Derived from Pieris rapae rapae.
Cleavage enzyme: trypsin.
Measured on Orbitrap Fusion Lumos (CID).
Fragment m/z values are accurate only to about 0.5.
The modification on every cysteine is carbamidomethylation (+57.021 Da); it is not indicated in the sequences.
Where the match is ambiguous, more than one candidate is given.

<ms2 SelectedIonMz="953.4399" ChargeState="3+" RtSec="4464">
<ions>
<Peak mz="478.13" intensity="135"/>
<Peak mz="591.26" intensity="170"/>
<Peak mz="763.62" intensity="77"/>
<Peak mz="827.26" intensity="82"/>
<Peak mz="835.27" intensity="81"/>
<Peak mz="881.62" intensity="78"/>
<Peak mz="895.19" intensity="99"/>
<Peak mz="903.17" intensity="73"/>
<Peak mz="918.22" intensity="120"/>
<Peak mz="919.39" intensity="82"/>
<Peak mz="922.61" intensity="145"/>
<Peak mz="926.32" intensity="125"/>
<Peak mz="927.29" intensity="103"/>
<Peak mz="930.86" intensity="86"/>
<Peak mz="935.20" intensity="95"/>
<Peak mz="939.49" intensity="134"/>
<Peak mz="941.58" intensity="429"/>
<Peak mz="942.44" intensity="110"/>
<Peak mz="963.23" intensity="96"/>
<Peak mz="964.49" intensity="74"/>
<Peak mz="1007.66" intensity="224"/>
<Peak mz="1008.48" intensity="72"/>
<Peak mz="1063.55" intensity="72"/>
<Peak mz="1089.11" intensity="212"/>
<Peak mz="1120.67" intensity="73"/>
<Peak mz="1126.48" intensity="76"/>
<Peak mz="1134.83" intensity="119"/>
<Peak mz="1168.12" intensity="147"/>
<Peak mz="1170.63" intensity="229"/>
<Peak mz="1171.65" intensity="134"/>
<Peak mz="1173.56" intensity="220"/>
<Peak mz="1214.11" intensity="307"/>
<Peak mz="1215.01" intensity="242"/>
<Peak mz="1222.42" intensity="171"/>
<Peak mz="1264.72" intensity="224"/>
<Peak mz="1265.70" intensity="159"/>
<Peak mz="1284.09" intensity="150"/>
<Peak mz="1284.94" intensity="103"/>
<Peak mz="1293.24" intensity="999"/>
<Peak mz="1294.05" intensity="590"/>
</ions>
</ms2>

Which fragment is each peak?
478.13	y4+
591.26	y5+ +L
835.27	y7+ +MI
963.23	y8+ +Q
922.61	y16++
1007.66	y18++ +VA
1089.11	y19++ +Y
1170.63	y20++ +Y
1214.11	y21++ +S
1264.72	y22++ +T
1293.24	y23++ +G
1173.56	b11+
1134.83	b20++
1284.09	y23-H2O++
827.26	b7-H2O+
926.32	b8-H2O+
939.49	b17-H2O++

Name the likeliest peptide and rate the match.
CLGTSYYVASAHNQEDVQMILSSER
Probability: 99%
Competing matches: none found

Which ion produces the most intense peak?
The peak at m/z 1293.24 comes from y23++, that is, the last 23 residues (GTSYYVASAHNQEDVQMILSSER), charge 2+.

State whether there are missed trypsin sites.
No site was missed.